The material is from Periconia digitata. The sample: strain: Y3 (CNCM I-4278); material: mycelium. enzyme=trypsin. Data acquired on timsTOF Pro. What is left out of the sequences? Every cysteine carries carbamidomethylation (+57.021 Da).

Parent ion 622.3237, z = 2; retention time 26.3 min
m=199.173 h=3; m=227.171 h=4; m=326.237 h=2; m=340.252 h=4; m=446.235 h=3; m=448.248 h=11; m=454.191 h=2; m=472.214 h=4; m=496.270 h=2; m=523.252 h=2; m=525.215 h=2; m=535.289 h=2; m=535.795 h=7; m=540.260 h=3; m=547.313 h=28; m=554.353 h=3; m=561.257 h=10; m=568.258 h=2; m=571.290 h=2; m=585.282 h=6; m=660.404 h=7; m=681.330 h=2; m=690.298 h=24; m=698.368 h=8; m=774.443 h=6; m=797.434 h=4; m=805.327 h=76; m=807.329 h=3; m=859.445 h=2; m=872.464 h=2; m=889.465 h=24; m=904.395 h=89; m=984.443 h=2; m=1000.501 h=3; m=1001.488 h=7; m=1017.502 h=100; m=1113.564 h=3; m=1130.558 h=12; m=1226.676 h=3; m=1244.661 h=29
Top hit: LLIVDEDAEAR
Reliability: secure, 99%
Other possibilities: none close
Modifications: none; Explained intensity: 44%; Backbone bonds with an ion: 7 of 10; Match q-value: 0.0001; Organism: Periconia digitata
Peak labels: 227.171 b2+; 340.252 b3+; 446.235 y4+; 554.353 b5+; 561.257 y5+; 690.298 y6+; 805.327 y7+; 904.395 y8+; 1130.558 y10+
Likely also present: LIEDNIVSVSR/2 at m/z 622.84, with 448.248 y4+; 547.313 y5+; 585.282 b5+; 660.404 y6+; 698.368 b6+; 774.443 y7+; 797.434 b7+; 889.465 y8+